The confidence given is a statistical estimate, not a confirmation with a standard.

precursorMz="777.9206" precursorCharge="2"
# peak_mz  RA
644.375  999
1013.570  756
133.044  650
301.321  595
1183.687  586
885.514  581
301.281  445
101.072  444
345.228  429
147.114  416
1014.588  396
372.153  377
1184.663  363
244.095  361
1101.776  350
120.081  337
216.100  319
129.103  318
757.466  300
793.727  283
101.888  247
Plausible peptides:
1. NEQGIQQIGLELGR (99%)
PTMs: none; Formula: C65H111N21O23; Calculated monoisotopic mass: 1553.8162 Da; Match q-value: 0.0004; Protein: Collagen alpha-1(V) chain (COL5A1, P20908); Location: 121-134; Cleavage: one end was not made by the enzyme
Interpreted peaks: 101.072 -> imm. Q; 216.100 -> a2; 244.095 -> b2; 345.228 -> y3; 372.153 -> b3; 644.375 -> y6; 757.466 -> y7; 885.514 -> y8; 1013.570 -> y9; 1183.687 -> y11

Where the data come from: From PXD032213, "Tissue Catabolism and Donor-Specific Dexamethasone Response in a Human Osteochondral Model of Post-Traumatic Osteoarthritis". organism=Homo sapiens. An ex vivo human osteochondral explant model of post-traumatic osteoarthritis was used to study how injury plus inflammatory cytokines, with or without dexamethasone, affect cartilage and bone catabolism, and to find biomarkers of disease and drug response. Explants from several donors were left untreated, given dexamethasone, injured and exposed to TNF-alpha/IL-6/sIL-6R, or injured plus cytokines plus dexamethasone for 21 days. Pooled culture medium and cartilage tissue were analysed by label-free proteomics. Recorded for this sample: material: explant culture medium; clinical group: normal (Collins grade 0-1); treatment: no treatment; time: pooled medium days 3-21; medium: low-glucose phenol red-free DMEM. Proteolysis was carried out with trypsin. Recorded with HCD fragmentation (instrument: Q Exactive HF-X).